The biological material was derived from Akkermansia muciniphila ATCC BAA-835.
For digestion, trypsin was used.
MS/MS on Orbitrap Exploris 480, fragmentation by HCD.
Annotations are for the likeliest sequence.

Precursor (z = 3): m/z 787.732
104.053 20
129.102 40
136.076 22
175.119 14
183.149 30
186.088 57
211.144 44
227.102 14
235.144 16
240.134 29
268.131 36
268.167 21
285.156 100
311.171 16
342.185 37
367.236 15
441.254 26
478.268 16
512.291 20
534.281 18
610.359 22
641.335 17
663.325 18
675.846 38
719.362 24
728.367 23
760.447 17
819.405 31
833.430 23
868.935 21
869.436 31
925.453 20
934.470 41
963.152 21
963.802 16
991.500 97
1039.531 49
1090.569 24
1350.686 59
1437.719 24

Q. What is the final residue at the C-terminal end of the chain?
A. R, that is, arginine.

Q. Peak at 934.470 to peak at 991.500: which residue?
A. Spacing 57.030 -> glycine (G), residue mass 57.021.

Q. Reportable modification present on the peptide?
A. Yes, the peptide has cyclisation to pyroglutamate on the N-terminus and oxidation on M6.

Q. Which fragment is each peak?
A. 104.053 = M immonium, 136.076 = Y immonium, 175.119 = y(1), 183.149 = int PL-CO, 211.144 = int PL, 240.134 = a(3), 268.131 = b(3), 367.236 = int GVPL, 478.268 = b(5), 534.281 = y(5), 663.325 = y(6), 675.846 = y(13)^2, 719.362 = y(14)^2, 819.405 = y(16)^2, 833.430 = y(8), 868.935 = y(17)^2, 869.436 = y(17)^2+i, 934.470 = y(9), 991.500 = y(10), 1090.569 = y(11), 1350.686 = y(13), 1437.719 = y(14)

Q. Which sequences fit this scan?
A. [-17.0265]-QGVPLM[+15.9949]VAESPYVGTGIEGKCAR
Estimated probability: 0.90

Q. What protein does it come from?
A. DNA-directed RNA polymerase subunit beta (rpoB, B2UQY2), residues 622 to 644.

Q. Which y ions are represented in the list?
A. y1, y5, y6, y8, y9, y10, y11, y13, y14, y16 and y17.

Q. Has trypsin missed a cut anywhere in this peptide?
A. 1 missed: after K20.